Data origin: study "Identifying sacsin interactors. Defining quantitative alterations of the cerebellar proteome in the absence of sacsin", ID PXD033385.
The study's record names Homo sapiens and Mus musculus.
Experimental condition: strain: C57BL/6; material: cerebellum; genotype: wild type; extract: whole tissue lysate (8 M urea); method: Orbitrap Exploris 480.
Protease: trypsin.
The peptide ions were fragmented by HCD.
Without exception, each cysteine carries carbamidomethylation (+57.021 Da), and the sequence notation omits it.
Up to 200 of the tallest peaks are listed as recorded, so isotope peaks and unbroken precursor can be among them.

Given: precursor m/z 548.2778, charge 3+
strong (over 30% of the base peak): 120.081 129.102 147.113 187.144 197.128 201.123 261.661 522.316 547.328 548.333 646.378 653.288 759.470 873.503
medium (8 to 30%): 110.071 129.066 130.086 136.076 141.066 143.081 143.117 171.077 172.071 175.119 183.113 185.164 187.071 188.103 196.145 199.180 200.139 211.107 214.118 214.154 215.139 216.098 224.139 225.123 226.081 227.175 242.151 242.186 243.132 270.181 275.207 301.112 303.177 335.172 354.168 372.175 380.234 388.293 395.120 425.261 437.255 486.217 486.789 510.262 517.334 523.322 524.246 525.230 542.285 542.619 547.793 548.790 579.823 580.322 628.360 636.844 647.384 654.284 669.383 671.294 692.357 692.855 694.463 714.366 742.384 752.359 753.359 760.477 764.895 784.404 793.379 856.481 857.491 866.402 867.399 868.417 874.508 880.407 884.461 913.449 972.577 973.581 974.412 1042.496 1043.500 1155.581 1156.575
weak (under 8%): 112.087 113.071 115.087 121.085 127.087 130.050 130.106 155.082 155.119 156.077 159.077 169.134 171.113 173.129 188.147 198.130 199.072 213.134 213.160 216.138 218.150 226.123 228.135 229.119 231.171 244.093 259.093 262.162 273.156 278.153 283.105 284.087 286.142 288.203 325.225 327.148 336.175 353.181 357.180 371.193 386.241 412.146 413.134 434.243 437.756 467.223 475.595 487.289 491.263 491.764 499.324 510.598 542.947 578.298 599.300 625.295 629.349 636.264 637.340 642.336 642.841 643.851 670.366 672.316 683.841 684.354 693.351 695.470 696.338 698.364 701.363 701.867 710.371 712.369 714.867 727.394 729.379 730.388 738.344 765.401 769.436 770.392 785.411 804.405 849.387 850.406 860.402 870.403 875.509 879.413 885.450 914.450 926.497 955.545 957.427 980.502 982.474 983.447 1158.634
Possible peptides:
1) NTGSKIEEDFPHIR [very high]
Modifications: none; Molecular formula: C71H111N21O24; Calculated mass: 1641.8111 Da; Cleavages seen: 12 of 13; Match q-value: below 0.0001; Precursor neutral mass: 1641.812 Da; Order taken from the database: G3-S4
Interpreted peaks: 175.12: y1, 288.20: y2, 425.26: y3, 213.13: y3^2, 522.32: y4, 261.66: y4^2, 669.38: y5, 784.40: y6, 913.45: y7, 1042.50: y8, 1155.58: y9, 578.30: y9^2, 642.34: y10^2, 714.37: y12^2, 764.90: y13^2, 510.26: y13^3, 216.10: b2, 199.07: b2-NH3, 712.37: b7-H2O, 357.18: b7-NH3^2, 188.10: a2, 273.16: int(GSK), 354.17: int(IEE-H2O), 372.18: int(IEE), 386.24: int(GSKI), 110.07: immonium H, 112.09: immonium R-NH3, 120.08: immonium F, 121.09: immonium F M+1, 262.16: y4^2 M+1, 510.60: y13^3 M+1, 523.32: y4 M+1, 642.84: y10^2 M+1, 714.87: y12^2 M+1, 765.40: y13^2 M+1, 785.41: y6 M+1, 914.45: y7 M+1, 1043.50: y8 M+1, 1156.58: y9 M+1